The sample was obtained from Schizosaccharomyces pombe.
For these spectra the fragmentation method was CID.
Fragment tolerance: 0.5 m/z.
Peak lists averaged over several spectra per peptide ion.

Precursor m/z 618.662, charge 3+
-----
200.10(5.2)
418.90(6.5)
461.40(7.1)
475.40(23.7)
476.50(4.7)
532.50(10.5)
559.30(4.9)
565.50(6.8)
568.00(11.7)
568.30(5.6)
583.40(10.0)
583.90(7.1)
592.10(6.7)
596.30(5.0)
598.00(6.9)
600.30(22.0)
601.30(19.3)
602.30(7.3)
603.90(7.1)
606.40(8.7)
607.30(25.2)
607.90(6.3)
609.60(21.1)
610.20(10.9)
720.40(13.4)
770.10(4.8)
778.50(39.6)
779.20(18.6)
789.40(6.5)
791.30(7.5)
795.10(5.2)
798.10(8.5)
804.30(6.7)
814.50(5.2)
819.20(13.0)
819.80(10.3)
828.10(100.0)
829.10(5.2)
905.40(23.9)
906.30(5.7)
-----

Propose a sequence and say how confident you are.
1. AQVGRPNILNATDEDIK (0.99)

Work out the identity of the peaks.
y15^2 828.10, y14^2 778.50, y8 905.40, b9^2 475.40, b12-18^2 or b6 609.60, y6 720.40, y15-18^2 819.20, b11^2 568.00, b10^2 532.50, b15^2 798.10, y7 791.30, b8^2 418.90, y8 M+1 906.30, b2 200.10

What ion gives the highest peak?
Peak at m/z 828.10, assigned y15^2: the last 15 residues (VGRPNILNATDEDIK), charge 2+.